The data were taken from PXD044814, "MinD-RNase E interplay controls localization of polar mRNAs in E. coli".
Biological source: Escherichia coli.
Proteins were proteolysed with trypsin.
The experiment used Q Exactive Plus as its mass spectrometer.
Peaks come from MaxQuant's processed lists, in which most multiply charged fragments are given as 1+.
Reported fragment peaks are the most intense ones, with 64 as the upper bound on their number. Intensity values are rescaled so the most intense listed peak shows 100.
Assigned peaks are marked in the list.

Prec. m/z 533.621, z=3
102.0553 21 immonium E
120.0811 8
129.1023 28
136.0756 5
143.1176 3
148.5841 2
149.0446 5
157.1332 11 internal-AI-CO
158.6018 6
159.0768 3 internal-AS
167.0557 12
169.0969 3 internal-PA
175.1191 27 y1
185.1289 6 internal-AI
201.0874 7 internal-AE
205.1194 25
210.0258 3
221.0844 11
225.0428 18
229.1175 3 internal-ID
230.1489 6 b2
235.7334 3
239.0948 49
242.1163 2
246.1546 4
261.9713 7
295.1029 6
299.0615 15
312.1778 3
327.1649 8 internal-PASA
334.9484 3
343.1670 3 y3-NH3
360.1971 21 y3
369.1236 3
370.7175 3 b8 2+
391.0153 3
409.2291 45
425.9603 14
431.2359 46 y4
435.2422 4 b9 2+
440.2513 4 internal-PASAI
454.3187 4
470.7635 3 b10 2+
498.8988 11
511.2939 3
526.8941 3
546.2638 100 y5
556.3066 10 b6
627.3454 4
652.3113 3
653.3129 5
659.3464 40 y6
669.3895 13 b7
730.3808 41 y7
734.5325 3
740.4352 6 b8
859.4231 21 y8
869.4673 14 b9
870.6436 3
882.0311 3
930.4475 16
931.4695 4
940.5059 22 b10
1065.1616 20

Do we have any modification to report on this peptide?
Modifications to report: none.

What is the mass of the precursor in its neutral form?
Evaluating 3 × (m/z − 1.00728) gives 1597.841 Da.

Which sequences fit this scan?
TKPASAIAEAIDAGQR
Estimated confidence: 0.99

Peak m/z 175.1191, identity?
The ion y1 accounts for m/z 175.1191: the last residue (R), charge 1+.